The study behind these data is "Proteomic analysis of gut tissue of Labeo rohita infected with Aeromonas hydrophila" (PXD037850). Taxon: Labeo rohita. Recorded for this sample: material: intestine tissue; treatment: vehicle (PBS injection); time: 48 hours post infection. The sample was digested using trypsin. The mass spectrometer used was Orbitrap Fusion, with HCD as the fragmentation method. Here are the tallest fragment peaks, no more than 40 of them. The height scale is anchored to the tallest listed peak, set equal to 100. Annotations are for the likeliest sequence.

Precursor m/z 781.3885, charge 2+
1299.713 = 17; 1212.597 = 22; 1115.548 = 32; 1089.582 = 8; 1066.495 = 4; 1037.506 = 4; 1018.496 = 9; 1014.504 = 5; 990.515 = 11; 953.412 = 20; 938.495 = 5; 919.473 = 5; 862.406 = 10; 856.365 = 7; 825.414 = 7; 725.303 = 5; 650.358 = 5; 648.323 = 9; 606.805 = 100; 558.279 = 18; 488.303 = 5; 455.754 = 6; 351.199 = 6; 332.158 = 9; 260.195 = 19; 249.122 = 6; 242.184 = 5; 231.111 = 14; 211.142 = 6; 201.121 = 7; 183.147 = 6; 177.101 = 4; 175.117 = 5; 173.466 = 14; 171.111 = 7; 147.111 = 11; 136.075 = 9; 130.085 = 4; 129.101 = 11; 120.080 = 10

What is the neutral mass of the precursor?
Taking the proton mass 1.00728 off the m/z and then multiplying by 2 gives 1560.762 Da.

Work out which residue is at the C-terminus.
K (lysine).

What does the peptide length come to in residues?
The peptide has 15 residues.

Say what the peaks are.
y1 147.11, y2 260.20, y4 488.30, y8 862.41, y10 1018.50, y11 1115.55, y11++ 558.28, y12 1212.60, y12++ 606.81, b2 249.12, y1-H2O 129.10, y1-NH3 130.09, y2-H2O 242.18, y13-H2O++ 648.32, b2-H2O 231.11, b3-H2O 332.16, int PPGV 351.20, Imm-F 120.08

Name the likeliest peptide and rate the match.
FTTPPGVSGDDLDLK
Posterior probability: 99%
Other possibilities: n/a

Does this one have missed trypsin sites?
No missed sites.

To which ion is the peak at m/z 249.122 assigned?
Peak m/z 249.122 -> b2: the first 2 residues (FT), charge 1+.

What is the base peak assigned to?
m/z 606.805 is identified as y12++, representing the last 12 residues (PPGVSGDDLDLK), charge 2+.

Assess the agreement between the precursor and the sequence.
Calculated m/z: 781.3909; error: -3.0 ppm.